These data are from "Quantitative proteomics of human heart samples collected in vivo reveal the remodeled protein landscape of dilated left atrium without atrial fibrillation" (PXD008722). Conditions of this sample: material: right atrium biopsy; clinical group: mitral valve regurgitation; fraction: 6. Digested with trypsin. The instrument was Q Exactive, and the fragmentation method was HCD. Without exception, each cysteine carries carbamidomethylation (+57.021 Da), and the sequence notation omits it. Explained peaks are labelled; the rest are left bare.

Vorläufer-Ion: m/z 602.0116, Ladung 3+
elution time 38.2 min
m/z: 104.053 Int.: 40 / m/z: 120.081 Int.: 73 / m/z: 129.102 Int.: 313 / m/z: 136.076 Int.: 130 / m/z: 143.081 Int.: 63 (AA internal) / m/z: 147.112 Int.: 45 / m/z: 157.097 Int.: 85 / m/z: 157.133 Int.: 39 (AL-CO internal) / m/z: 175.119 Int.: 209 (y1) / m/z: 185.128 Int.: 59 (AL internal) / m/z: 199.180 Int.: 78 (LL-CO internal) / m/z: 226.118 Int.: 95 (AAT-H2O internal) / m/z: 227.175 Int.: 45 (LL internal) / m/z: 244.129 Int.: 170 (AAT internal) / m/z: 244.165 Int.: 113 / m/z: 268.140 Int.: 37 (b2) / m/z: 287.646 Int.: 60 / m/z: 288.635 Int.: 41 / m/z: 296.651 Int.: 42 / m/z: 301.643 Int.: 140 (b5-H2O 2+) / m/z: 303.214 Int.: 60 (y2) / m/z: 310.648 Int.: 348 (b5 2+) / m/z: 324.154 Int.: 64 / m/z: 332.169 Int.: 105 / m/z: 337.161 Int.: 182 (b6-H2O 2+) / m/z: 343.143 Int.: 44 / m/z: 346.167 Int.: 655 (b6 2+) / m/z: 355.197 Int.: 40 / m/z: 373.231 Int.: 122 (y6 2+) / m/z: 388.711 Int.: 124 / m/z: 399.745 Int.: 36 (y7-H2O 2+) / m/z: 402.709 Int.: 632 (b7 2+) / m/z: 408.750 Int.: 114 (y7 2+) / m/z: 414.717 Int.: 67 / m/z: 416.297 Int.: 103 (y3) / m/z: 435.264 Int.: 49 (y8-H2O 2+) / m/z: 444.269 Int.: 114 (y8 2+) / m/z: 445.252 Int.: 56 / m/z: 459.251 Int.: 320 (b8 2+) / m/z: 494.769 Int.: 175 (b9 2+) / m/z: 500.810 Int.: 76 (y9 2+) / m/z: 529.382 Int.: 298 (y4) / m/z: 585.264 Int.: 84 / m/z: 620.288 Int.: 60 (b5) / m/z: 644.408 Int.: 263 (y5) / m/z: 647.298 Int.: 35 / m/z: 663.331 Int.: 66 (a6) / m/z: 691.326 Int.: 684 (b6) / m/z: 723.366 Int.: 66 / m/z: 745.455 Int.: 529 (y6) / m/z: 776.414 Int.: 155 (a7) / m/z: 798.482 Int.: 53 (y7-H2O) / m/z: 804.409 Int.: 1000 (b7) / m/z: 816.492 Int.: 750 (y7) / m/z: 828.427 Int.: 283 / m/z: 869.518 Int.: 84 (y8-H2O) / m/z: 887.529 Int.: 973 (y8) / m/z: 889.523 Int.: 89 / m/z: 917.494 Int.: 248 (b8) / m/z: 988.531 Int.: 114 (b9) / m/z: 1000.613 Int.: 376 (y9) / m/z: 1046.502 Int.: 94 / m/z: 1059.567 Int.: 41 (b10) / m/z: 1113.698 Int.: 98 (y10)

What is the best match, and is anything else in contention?
* [Gln->pyro-Glu]-QRHNTALLAATDLLKR (0.99)